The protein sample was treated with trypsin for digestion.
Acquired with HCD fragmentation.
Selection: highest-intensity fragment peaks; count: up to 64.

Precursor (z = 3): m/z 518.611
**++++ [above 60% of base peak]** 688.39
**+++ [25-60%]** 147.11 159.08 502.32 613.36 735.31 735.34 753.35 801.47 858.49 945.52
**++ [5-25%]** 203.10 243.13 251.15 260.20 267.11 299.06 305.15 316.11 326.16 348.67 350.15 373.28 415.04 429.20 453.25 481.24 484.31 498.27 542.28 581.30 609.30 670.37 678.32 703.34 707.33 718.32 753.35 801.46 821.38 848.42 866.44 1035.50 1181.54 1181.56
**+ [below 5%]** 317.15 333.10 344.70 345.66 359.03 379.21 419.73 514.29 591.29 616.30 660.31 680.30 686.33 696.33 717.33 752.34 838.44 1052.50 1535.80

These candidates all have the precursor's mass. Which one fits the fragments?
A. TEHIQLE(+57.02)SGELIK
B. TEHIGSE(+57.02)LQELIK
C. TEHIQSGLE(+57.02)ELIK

Option: C; peptide: TEHIQSGLE(+57.02)ELIK. Matches (b and y ions) = 10 for A, 7 for B and 18 for C.

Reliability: probable, 90%
Peak identities: {"688.39": "y5", "753.35": "b7", "502.32": "y4", "147.11": "y1", "801.47": "y6", "945.52": "y8", "735.34": "b7-H2O", "858.49": "y7", "481.24": "b4", "260.20": "y2", "866.44": "b8", "609.30": "b5", "429.20": "internal-LE(+57.02)E", "373.28": "y3", "316.11": "internal-E(+57.02)E", "670.37": "y5-H2O", "305.15": "b5^2+", "542.28": "internal-LE(+57.02)EL", "1181.54": "b10", "581.30": "a5", "484.31": "y4-H2O", "251.15": "internal-HI", "678.32": "b6-H2O", "350.15": "b3-H2O", "453.25": "a4", "203.10": "a2", "848.42": "b8-H2O", "243.13": "internal-EL", "348.67": "b6^2+", "267.11": "internal-EH", "838.44": "a8", "1052.50": "b9", "379.21": "internal-HIQ", "696.33": "b6", "591.29": "b5-H2O", "344.70": "y5^2+"}